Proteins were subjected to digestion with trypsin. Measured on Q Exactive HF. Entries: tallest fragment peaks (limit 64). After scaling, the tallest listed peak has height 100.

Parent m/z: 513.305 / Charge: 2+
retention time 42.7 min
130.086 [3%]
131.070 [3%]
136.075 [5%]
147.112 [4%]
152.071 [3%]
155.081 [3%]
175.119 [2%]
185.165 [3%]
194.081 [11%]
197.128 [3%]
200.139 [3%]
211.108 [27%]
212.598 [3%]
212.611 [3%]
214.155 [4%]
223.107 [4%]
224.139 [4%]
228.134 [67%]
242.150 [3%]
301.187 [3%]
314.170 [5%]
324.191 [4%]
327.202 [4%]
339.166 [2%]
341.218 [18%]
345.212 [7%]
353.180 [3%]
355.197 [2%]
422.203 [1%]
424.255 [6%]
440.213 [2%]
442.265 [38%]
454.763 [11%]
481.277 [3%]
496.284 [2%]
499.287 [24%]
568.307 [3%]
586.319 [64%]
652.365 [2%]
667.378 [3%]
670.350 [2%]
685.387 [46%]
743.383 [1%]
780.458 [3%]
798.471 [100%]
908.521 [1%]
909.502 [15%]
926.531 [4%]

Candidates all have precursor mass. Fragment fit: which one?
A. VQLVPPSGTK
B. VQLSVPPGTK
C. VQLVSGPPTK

Answer: C (VQLVSGPPTK). Number of matched b and y ions: 7 for A, 7 for B and 10 for C.

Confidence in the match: 99%
Matched peaks: 147.112 -> y1 +K; 345.212 -> y3 +PT; 442.265 -> y4 +P; 499.287 -> y5 +G; 586.319 -> y6 +S; 685.387 -> y7 +V; 798.471 -> y8 +L; 926.531 -> y9 +Q; 228.134 -> b2 +VQ; 341.218 -> b3 +L; 130.086 -> y1-NH3; 327.202 -> y3-H2O; 424.255 -> y4-H2O; 481.277 -> y5-H2O; 568.307 -> y6-H2O; 667.378 -> y7-H2O; 780.458 -> y8-H2O; 908.521 -> y9-H2O; 909.502 -> y9-NH3; 454.763 -> y9-H2O++; 211.108 -> b2-NH3; 324.191 -> b3-NH3; 200.139 -> a2; 155.081 -> GP internal; 214.155 -> QL-CO internal; 242.150 -> QL internal; 339.166 -> SGPP internal; 353.180 -> GPPT internal